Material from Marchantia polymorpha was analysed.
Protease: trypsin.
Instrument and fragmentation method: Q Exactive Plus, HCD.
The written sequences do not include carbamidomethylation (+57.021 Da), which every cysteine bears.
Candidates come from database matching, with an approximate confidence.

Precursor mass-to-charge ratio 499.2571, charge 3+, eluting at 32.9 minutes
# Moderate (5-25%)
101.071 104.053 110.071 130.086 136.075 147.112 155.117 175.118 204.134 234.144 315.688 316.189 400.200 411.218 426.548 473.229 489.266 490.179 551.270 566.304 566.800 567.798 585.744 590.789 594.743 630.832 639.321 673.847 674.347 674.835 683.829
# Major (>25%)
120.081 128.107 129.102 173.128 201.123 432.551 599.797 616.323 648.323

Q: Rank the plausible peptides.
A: VTPPGVHAM(+15.99)TPSASK
Estimated confidence: very strong

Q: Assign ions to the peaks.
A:
m/z 104.053: Imm-M
m/z 110.071: Imm-H
m/z 129.102: y1-H2O
m/z 130.086: y1-NH3
m/z 147.112: y1
m/z 173.128: a2
m/z 201.123: b2
m/z 234.144: y2
m/z 400.200: y12^3+
m/z 432.551: y13^3+
m/z 473.229: y9^2+
m/z 489.266: y5
m/z 551.270: y11^2+
m/z 567.798: y12-CH4SO^2+
m/z 590.789: y12-H2O^2+
m/z 599.797: y12^2+
m/z 616.323: y13-CH4SO^2+
m/z 639.321: y13-H2O^2+
m/z 648.323: y13^2+